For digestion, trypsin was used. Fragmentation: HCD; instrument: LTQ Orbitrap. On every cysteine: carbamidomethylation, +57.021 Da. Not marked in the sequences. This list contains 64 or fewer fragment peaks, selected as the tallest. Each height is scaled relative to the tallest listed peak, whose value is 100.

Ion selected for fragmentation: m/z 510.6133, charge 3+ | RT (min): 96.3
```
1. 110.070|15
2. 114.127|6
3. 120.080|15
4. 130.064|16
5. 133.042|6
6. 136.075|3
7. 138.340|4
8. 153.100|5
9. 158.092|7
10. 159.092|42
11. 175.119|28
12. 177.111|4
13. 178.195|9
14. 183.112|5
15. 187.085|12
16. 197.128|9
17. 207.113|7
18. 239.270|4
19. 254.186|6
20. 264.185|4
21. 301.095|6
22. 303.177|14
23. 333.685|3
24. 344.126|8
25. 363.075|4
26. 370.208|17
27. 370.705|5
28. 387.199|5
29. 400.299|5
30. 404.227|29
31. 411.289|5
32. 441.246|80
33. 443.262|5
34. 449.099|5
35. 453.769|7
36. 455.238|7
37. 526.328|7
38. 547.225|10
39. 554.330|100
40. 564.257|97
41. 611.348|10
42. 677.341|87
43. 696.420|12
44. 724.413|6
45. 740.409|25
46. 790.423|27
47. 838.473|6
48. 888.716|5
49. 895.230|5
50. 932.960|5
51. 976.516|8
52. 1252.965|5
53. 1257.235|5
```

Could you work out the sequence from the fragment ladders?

A neutral mass of 1528.818 Da follows from the precursor at m/z 510.6133 with charge 3+.

y series, C-terminal residue first, counted from water plus a proton (19.018):
y1 175.119: +156.101 = R
y? 303.177: +128.058 = a gap that could be Q, or A + G
y? 404.227: +101.050 = T
y? 564.257: +160.030 = C(+57.02)
y? 677.341: +113.084 = L/I
y? 790.423: +113.082 = L/I
What remains between the final y ion and the whole peptide (MH+)? 739.40 = unidentified residues

b series, N-terminal residue first, counted from a proton (1.007):
b? 370.208: +369.201 = unidentified residues
b? 441.246: +71.038 = A
b? 554.330: +113.084 = L/I
b? 740.409: +186.079 = W

What the steps support is <369.201>ALWLLCT<128.058>R; they leave the rest open. I and L are not distinguished.

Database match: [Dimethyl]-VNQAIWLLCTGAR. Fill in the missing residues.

[Dimethyl]-VNQ weighs 369.201, for the gap of 369.201.
GA weighs 128.059, for the gap of 128.058.
Total: 1528.818 Da calculated, 1528.818 Da from the precursor.

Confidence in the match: 90%
Explained peaks:
Imm-C(cam) 133.042
y(1)-NH3 158.092
Imm-W 159.092
y(1) 175.119
y(3) 303.177
b(3) 370.208
y(4)-NH3 387.199
y(4) 404.227
b(4) 441.246
y(5)-NH3 547.225
b(5) 554.330
y(5) 564.257
y(6) 677.341
b(6) 740.409
y(7) 790.423